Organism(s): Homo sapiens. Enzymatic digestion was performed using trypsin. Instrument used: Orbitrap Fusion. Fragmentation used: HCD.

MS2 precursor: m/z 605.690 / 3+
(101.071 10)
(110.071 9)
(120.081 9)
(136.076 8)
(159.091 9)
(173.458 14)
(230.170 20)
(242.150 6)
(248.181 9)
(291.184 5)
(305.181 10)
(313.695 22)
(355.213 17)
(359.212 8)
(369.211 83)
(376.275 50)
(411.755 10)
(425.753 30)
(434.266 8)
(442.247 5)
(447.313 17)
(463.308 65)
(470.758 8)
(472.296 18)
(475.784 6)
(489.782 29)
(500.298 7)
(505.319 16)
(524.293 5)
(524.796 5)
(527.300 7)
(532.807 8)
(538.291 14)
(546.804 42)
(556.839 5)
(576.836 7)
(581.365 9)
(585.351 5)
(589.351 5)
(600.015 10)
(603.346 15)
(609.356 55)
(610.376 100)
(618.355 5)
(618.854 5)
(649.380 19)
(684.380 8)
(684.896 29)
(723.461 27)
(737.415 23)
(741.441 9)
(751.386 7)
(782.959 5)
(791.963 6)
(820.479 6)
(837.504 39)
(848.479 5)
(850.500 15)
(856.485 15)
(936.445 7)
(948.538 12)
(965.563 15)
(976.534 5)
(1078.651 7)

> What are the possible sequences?
[TMT6plex]-ELHQLQNLFSK[TMT6plex]
Estimated confidence: firm, 99%
Next best: n/a

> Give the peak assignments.
| m/z | ion |
|---|---|
| 610.376 | y3 |
| 369.211 | b4^2 |
| 463.308 | y2 |
| 609.356 | b3 |
| 376.275 | y1 |
| 546.804 | b7^2 |
| 837.504 | y5 |
| 425.753 | b5^2 |
| 489.782 | b6^2 |
| 723.461 | y4 |
| 737.415 | b4 |
| 230.170 | cleaved tag |
| 472.296 | b2 |
| 603.346 | b8^2 |
| 965.563 | y6 |
| 850.500 | b5 |
| 538.291 | b7-17^2 |
| 948.538 | y6-17 |
| 305.181 | b3^2 |
| 101.071 | imm. Q |
| 600.015 | p-17^3 |
| 110.071 | imm. H |
| 120.081 | imm. F |
| 581.365 | a3 |
| 359.212 | b1 |
| 1078.651 | y7 |
| 242.150 | int QL |
| 820.479 | y5-17 |

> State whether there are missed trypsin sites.
None were missed.